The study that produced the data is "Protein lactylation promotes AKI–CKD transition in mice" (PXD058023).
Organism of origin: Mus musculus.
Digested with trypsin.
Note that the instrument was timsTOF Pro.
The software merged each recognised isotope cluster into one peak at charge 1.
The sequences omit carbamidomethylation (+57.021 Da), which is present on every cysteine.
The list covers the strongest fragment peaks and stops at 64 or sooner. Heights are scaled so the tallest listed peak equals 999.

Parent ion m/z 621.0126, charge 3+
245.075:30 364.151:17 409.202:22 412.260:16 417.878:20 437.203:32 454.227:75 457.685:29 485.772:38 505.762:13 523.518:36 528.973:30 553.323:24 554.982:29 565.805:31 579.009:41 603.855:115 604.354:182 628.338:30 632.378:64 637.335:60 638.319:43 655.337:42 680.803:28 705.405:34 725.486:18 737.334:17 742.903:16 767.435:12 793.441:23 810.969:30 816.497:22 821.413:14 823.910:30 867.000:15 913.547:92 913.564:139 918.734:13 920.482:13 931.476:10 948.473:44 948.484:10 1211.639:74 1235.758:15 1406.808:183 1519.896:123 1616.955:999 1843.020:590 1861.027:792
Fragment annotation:
632.38: y5
816.50: y7 +LA
913.55: y8 +P
603.86: y11^2 +GHV
1406.81: y12 +K[+72.0211]
1519.90: y13 +L
1616.96: y14 +P
245.08: b2 +ED
655.34: b5 +PLK[+72.0211]
948.48: b8 +GHV
437.20: b4-H2O
1211.64: b11-H2O
920.48: a8
1861.03: precursor
Leading candidate: EDPLK[+72.0211]GHVPLALCVLK
Probability: 40%
Lower-ranked matches: something unlisted (prob. 60%)